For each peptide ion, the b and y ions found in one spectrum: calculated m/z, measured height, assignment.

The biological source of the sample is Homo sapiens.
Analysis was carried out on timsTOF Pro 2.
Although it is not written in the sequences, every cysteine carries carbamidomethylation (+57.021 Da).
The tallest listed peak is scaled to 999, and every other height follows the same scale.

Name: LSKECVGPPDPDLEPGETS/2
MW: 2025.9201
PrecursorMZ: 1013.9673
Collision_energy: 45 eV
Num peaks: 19
207.098 632 y2
336.140 250 y3
393.162 279 y4
458.261 196 b4
490.214 999 y5
619.257 358 y6
717.360 764 b6
732.341 152 y7
774.381 294 b7
871.434 411 b8
944.421 617 y9
1083.514 588 b10
1156.500 358 y11
1253.553 304 y12
1295.594 362 b12
1310.575 132 y13
1408.678 304 b13
1409.643 269 y14
1537.720 88 b14

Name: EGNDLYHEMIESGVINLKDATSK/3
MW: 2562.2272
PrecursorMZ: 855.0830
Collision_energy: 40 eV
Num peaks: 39
406.230 408 y4
416.141 489 b4
438.743 518 y8++
495.285 394 y9++
521.257 350 y5
529.225 503 b5
573.330 561 y11++
616.846 715 y12++
649.352 539 y6
666.282 868 b11++
681.367 700 y13++
709.798 620 b12++
738.309 671 b13++
762.436 335 y7
787.843 678 b14++
803.429 999 y15++
829.348 233 b7
844.385 627 b15++
867.951 489 y16++
876.479 693 y8
936.480 372 y17++
958.390 343 b8
989.563 656 y9
1018.012 438 y18++
1074.554 401 y19++
1079.510 620 b19++
1088.631 87 y10
1089.431 292 b9
1132.067 620 y20++
1145.652 474 y11
1165.552 306 b21++
1202.515 474 b10
1217.600 518 y22++
1232.684 751 y12
1331.557 343 b11
1361.727 518 y13
1418.589 423 b12
1475.611 292 b13
1574.679 379 b14

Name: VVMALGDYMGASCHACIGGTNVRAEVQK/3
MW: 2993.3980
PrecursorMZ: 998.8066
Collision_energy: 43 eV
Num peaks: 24
330.185 165 b3
401.222 343 b4
415.248 239 y7++
472.270 527 y8++
514.306 490 b5
571.327 288 b6
579.815 784 y11++
686.354 227 b7
716.372 509 y13++
730.421 355 y6
849.417 288 b8
943.952 417 y17++
979.470 368 y18++
980.458 392 b9
1007.981 999 y19++
1037.479 276 b10
1073.501 680 y20++
1155.033 294 y21++
1158.623 135 y11
1212.546 588 y22++
1241.057 355 y23++
1297.599 276 y24++
1333.118 380 y25++
1398.638 521 y26++

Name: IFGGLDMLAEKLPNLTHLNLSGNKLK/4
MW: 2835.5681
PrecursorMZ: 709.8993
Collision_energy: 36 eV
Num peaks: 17
375.203 669 b4
612.857 872 y11++
646.388 237 y6
669.399 770 y12++
734.354 229 b7
759.472 550 y7
774.946 601 y14++
831.489 618 y15++
873.515 381 y8
895.536 982 y16++
960.057 830 y17++
986.599 305 y9
995.576 593 y18++
1052.118 999 y19++
1123.658 508 y10
1224.706 660 y11
1289.197 660 b24++

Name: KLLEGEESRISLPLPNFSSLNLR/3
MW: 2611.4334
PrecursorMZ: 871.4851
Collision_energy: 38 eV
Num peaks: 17
524.283 999 y9++
578.322 395 b10++
678.380 619 b12++
726.906 674 b13++
783.448 550 b14++
799.420 496 b7
888.996 70 b16++
950.505 426 y8
1047.558 581 y9
1049.563 380 b19++
1065.071 503 y19++
1129.592 782 y20++
1186.134 875 y21++
1242.669 519 b11
1242.677 263 y22++
1257.695 449 y11
1370.779 596 y12